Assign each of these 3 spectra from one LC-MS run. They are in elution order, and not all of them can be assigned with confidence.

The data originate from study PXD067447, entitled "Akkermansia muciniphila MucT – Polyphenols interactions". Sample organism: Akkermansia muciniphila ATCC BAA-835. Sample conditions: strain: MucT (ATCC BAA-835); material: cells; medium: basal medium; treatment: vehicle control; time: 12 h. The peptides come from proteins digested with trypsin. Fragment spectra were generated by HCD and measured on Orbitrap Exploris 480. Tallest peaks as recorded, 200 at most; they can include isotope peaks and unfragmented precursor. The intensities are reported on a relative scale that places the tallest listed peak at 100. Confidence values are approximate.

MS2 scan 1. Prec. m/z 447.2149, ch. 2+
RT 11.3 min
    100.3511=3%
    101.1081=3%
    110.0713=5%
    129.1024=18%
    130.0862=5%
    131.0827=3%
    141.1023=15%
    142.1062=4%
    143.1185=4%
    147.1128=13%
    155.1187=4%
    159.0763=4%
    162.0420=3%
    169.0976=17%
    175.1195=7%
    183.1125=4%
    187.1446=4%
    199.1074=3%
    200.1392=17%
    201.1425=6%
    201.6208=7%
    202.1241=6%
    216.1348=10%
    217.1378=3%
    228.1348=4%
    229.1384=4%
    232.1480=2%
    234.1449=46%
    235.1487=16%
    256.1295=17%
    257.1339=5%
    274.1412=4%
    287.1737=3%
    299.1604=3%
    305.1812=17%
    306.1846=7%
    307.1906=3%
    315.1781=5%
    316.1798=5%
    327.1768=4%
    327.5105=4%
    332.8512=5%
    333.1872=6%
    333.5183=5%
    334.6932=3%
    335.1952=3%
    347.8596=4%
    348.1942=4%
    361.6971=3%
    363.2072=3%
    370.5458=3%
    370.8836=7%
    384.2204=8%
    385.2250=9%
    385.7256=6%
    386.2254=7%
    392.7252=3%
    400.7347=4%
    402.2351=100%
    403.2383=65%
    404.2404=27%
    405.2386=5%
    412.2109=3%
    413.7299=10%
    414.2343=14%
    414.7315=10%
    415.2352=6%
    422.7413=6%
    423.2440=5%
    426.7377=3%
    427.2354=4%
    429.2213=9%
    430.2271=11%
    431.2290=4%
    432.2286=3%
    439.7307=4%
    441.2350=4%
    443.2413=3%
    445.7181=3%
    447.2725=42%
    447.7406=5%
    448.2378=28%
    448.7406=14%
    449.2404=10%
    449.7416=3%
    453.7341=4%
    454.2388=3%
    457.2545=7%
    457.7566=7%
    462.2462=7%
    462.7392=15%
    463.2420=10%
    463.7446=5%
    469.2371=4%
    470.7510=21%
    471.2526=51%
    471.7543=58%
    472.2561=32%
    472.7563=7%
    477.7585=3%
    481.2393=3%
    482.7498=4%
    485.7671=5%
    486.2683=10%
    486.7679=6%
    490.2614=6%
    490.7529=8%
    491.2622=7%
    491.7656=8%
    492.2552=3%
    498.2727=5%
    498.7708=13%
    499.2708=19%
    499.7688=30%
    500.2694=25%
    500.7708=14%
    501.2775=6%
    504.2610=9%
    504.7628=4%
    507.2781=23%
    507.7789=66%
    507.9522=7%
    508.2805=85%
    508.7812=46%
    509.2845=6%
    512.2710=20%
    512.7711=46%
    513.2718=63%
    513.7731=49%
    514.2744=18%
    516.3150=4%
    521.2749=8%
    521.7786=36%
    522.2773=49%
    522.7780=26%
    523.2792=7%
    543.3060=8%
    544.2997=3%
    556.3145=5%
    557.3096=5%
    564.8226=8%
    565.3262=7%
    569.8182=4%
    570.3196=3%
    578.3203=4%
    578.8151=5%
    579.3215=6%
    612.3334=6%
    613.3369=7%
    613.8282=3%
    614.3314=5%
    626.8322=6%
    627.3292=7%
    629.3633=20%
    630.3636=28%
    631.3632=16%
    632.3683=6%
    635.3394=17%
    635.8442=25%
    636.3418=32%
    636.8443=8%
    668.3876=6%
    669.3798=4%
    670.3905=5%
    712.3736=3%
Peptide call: unassigned

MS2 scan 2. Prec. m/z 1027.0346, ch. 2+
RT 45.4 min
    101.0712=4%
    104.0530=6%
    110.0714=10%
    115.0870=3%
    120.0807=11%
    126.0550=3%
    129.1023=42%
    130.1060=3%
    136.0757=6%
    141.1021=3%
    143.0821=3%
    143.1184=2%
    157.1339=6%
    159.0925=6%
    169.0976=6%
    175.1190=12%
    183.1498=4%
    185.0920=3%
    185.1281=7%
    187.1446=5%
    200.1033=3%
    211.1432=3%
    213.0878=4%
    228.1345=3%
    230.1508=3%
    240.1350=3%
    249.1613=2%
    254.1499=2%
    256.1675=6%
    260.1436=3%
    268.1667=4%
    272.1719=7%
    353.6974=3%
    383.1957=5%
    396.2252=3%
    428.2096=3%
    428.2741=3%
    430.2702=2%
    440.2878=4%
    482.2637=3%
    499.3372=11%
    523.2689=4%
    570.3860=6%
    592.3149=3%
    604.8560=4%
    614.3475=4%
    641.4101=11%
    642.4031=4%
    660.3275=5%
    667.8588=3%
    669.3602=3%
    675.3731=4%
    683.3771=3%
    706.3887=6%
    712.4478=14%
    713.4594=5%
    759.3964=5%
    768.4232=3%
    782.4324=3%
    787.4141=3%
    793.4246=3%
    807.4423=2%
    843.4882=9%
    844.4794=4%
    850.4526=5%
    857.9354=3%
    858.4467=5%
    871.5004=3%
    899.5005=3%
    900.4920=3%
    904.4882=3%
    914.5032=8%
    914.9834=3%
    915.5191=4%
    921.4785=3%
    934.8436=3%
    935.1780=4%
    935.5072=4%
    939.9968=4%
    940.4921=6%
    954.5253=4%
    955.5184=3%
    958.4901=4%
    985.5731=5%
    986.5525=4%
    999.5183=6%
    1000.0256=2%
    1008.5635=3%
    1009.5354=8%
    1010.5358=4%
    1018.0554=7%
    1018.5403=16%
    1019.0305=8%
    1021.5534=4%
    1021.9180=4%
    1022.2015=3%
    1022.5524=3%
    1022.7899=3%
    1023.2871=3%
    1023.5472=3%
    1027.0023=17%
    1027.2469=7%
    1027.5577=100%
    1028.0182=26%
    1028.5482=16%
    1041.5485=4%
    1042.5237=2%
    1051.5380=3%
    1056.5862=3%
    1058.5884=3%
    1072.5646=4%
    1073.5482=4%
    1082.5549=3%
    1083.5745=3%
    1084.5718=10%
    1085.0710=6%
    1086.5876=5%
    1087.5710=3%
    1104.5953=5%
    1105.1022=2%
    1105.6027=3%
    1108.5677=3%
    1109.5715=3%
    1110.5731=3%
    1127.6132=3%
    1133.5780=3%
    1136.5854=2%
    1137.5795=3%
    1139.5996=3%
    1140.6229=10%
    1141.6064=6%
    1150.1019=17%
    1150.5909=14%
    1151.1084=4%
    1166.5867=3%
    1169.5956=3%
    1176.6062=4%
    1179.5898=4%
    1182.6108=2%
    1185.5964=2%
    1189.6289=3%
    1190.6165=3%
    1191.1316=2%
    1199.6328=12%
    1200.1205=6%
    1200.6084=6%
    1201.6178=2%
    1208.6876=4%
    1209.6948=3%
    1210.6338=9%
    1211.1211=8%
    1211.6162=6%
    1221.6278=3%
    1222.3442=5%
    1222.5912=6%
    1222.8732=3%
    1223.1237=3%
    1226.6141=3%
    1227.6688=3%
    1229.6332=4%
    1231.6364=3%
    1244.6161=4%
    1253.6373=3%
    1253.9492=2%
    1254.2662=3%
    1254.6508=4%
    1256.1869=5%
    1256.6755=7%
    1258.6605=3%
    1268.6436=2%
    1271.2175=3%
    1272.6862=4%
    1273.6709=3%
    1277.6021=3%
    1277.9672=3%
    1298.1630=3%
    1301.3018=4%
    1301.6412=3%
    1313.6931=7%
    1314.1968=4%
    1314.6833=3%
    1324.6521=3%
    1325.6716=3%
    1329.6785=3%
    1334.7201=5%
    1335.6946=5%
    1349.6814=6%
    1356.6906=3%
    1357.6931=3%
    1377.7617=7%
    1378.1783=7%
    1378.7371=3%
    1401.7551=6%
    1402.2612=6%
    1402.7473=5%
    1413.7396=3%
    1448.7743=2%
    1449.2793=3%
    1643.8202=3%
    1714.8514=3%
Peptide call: not identified
Some peaks fit a peptide that may have been co-isolated: ALAAGADLVMLGGLLAGTEESPGKVVHYQGR (3+, m/z 1027.55): y1 175.1190, b2 185.1281, b3 256.1675, b8 683.3771, y8 986.5525, y10 1140.6229, y15 1643.8202, y16 1714.8514

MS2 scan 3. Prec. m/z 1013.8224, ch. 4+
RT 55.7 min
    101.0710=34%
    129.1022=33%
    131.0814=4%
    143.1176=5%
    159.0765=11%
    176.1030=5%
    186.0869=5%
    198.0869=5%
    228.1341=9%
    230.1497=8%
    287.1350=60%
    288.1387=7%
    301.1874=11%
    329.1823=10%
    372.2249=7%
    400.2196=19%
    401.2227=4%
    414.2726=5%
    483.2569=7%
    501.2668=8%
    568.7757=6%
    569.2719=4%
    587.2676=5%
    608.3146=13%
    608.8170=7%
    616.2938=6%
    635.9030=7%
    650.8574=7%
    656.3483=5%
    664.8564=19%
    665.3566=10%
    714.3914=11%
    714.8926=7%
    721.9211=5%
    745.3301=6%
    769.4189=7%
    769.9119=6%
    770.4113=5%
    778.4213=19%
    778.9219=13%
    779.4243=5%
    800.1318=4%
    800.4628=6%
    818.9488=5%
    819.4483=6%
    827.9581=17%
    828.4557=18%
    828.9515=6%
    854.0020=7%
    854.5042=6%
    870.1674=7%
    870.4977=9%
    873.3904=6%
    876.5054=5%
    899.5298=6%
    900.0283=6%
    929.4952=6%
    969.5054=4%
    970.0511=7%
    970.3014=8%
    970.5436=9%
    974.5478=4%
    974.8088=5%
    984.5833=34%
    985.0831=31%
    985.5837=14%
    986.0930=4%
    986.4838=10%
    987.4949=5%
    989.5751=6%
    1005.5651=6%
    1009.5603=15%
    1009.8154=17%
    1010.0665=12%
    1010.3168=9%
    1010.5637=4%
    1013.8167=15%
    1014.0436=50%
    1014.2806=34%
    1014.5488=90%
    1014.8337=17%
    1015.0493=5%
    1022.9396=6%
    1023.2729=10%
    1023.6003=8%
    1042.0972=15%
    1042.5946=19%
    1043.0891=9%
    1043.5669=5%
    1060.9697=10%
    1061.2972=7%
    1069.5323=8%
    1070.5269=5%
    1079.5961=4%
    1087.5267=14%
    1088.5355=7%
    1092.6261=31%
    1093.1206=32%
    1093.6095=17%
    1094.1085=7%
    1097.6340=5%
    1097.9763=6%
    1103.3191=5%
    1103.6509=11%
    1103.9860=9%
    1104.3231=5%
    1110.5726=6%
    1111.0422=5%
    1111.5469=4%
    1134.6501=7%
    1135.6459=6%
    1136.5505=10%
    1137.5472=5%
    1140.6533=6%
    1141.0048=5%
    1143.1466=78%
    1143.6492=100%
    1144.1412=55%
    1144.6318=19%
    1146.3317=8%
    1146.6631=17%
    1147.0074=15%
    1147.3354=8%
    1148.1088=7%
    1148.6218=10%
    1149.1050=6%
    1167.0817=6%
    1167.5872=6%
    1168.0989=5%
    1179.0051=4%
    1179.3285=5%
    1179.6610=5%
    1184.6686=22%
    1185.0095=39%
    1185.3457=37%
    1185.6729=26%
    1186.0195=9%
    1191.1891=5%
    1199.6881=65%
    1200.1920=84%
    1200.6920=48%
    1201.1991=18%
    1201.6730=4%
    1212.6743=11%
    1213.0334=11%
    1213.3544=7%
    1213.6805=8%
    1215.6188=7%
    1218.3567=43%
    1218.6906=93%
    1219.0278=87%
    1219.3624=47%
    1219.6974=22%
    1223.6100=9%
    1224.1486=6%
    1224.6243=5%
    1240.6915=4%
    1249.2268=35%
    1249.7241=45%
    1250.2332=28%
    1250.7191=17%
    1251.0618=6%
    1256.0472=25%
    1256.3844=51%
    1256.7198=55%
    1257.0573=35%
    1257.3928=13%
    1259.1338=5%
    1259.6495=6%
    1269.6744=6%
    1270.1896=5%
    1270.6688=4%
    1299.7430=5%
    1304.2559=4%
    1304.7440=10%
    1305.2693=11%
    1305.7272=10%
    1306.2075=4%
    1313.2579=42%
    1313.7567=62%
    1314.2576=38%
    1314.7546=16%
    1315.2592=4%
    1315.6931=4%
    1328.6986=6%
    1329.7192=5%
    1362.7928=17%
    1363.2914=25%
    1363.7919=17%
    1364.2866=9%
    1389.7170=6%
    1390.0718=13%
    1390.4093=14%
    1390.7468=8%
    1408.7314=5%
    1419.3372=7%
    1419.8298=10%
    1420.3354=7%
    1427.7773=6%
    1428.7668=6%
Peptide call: none found